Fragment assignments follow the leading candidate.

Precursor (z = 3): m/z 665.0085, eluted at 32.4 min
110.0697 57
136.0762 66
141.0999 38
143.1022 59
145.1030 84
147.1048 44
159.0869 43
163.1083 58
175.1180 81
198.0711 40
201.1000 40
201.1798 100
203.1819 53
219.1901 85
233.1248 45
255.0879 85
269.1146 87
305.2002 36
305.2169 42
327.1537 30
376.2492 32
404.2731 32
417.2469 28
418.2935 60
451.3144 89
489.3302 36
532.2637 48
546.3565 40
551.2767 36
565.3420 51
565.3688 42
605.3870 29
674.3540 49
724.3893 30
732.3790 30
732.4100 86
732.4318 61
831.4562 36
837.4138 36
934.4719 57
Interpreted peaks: Y immonium at 136.0762 | y1+ at 175.1180 | y3+ at 417.2469 | b1+ at 418.2935 | b2+ at 489.3302 | y4+ at 532.2637 | b3+ at 546.3565 | y6+ at 674.3540 | b5+ at 732.4100 | y7+ at 837.4138 | y8+ at 934.4719
Possible identities:
1) [iTRAQ8plex]-IAGADVPMPYAAN[Deamidated]LER (confidence 90%)
Modified residues: an iTRAQ 8-plex tag on the N-terminus and deamidation on N13
Chemical formula: C81[13C]7H141N22[15N]O27S
Precursor mass error: -12.9 ppm
Explained intensity: 28%
Measured neutral mass: 1992.004 Da
Residues the ladder does not order: A4-D5, V6-M8, L14-E15

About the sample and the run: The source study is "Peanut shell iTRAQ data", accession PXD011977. Taxonomy: Arachis hypogaea. Experimental condition: run type: fraction series; material: shell; extract: high-pH reversed-phase peptide fraction; itraq channels: mixed treatment conditions. Proteins were proteolysed with trypsin. Acquired on TripleTOF 5600.